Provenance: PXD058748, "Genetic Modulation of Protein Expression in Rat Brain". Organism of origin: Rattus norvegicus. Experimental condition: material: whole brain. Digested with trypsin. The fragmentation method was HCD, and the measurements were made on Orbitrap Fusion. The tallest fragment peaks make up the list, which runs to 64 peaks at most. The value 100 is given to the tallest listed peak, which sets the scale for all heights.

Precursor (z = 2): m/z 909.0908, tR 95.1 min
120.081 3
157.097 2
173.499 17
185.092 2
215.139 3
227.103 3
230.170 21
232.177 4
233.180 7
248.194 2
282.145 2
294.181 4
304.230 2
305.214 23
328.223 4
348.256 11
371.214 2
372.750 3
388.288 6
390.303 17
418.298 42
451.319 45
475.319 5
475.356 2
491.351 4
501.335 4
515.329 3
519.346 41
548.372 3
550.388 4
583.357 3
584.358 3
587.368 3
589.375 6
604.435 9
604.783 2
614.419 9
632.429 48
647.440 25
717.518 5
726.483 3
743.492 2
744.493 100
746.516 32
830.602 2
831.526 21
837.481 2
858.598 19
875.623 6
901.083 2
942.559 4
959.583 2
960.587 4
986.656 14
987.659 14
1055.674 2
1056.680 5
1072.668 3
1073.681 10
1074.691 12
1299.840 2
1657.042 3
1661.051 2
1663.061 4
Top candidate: (+304.21)-LTLLLQSPPVK(+304.21)
Certainty: almost certain
Other contenders: none close
Share of listed intensity explained: 73%
Cleavages seen: 10 of 10
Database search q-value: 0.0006
Precursor neutral mass: 1816.167 Da
Residues the ladder does not order: none
Peak identities: 157.097 [internal-SP-CO], 185.092 [internal-SP], 215.139 [internal-TL], 282.145 [internal-SPP], 294.181 [internal-PPV], 305.214 [cleaved tag], 328.223 [internal-TLL], 390.303 [a1], 418.298 [b1], 451.319 [y1], 491.351 [a2], 501.335 [b2-H2O], 519.346 [b2], 550.388 [y2], 604.435 [a3], 614.419 [b3-H2O], 632.429 [b3], 647.440 [y3], 726.483 [y4-H2O], 744.493 [y4], 830.602 [a5], 831.526 [y5], 858.598 [b5], 942.559 [y6-NH3], 959.583 [y6], 986.656 [b6], 987.659 [b6 13C], 1055.674 [b7-H2O], 1072.668 [y7], 1073.681 [b7], 1074.691 [b7 13C]